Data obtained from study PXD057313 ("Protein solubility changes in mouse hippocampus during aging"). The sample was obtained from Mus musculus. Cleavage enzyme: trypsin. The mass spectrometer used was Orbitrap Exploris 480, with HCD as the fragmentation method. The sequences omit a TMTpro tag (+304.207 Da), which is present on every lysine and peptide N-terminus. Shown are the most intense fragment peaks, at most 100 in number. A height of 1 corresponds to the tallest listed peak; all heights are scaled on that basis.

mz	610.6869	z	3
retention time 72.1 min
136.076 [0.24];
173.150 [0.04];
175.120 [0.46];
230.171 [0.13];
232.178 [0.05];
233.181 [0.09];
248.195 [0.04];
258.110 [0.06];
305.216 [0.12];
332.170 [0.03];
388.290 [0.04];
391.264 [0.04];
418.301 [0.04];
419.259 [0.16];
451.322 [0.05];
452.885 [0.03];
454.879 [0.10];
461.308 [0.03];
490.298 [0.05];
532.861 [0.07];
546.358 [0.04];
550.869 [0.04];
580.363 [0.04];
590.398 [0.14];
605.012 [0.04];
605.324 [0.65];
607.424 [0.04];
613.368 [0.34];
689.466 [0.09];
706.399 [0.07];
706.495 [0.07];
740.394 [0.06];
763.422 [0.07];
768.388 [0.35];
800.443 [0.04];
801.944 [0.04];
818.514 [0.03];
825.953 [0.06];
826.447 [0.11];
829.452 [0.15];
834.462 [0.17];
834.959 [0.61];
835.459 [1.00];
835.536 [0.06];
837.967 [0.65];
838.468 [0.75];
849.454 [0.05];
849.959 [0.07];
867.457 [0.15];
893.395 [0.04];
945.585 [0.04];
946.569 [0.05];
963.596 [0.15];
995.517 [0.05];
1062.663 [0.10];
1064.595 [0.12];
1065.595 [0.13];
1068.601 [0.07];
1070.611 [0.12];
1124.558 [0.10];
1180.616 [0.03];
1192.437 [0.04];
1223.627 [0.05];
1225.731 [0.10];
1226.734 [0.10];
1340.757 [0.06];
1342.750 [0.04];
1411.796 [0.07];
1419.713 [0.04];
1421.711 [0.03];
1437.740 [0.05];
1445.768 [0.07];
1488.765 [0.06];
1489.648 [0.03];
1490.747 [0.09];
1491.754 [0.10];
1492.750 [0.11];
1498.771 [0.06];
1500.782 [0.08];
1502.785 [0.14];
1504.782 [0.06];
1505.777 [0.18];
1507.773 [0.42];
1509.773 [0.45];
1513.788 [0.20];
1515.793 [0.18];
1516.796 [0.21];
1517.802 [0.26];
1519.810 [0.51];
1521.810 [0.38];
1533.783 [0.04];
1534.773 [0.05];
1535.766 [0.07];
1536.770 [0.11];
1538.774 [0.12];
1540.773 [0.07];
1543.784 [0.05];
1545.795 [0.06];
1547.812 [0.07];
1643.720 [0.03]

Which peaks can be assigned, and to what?
175.120 is y1; 607.424 is y2; 706.495 is y3; 835.536 is y4; 963.596 is y5; 1062.663 is y6; 1225.731 is y7; 613.368 is y7++; 1340.757 is y8; 1411.796 is y9; 706.399 is y9++; 419.259 is b1; 490.298 is b2; 605.324 is b3; 768.388 is b4; 867.457 is b5; 995.517 is b6; 1124.558 is b7; 1223.627 is b8; 590.398 is y2-NH3; 689.466 is y3-NH3; 818.514 is y4-NH3; 945.585 is y5-H2O; 946.569 is y5-NH3; 849.454 is b5-H2O; 391.264 is a1; 740.394 is a4; 605.012 is prec-NH3+++; 136.076 is imm(Y); 305.216 is whole tag; 1226.734 is y7 M+1

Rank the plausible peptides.
NADYVQEVKR
Confidence: 99%